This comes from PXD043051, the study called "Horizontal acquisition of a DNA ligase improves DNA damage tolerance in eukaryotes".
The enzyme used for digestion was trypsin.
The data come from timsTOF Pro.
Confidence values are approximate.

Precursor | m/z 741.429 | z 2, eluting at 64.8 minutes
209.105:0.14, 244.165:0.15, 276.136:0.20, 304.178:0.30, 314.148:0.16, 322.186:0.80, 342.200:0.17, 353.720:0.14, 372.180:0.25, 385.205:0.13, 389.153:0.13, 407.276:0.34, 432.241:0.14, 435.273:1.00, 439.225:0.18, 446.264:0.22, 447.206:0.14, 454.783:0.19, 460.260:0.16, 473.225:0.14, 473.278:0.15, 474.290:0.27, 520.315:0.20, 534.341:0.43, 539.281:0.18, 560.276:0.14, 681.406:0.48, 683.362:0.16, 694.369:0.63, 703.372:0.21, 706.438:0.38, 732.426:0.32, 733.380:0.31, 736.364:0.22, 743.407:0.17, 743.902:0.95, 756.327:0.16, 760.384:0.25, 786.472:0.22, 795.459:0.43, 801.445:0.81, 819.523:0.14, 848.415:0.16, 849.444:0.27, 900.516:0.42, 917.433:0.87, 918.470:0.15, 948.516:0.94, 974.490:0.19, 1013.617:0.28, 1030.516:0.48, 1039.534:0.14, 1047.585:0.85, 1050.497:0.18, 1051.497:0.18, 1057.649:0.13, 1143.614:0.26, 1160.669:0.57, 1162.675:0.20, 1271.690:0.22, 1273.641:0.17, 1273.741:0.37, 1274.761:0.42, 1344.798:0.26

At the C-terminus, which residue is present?
Lysine, K.

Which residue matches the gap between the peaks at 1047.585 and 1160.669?
Gap 113.084: leucine or isoleucine (L/I), residue mass 113.084.

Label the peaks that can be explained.
ion	m/z
y4	446.264
y8	801.445
y9 +F	948.516
y10 +V	1047.585
y11 +I	1160.669
y12 +L	1273.741
y13 +A	1344.798
b2 +HA	209.105
b3 +L	322.186
b4 +I	435.273
b5 +V	534.341
b6 +F	681.406
b8 +GG	795.459
b3-H2O	304.178
a4	407.276
parent-H2O++	732.426

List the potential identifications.
HALIVFGGLQGLEK
Confidence: near certain, 99%